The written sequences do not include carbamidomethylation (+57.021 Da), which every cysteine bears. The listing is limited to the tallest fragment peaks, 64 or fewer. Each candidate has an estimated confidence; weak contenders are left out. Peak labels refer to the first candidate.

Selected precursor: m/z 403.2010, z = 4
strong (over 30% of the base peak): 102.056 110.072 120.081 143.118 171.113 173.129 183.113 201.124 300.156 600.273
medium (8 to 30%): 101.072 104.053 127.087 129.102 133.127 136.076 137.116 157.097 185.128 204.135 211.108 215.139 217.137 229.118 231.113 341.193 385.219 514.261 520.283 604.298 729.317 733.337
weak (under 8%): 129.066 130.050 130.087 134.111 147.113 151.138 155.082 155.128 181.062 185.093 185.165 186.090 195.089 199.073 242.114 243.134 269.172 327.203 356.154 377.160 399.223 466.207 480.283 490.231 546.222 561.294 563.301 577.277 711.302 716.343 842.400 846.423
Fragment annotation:
147.113	y1
204.135	y2
341.193	y3
600.273	y6
729.317	y7
842.400	y8
171.113	b2
300.156	b3
399.223	b4
129.102	y1-H2O
130.087	y1-NH3
711.302	y7-H2O
356.154	y7-H2O++
143.118	a2
242.114	int. GPS
101.072	Q immonium
102.056	E immonium
110.072	H immonium
Likeliest peptide: AVEVQGPSLESGDHGK - near certain, 99%
Precursor mass error: +0.3 ppm
Measured neutral mass: 1608.775 Da
Stretches of unproven order: A1-V2, Q5-S8, S11-D13

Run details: The sample analysed here came from Homo sapiens. Sample details: material: cultured cells; method: SILAC triplex (light, medium, heavy), Q Exactive HCD DDA; mixed cell types: embryonic stem cells, embryonic stem cell-derived MSC, bone marrow-derived MSC; extract: nuclear protein fraction; fraction: 2. Peptides were generated by digestion with trypsin. MS/MS fragmentation: HCD.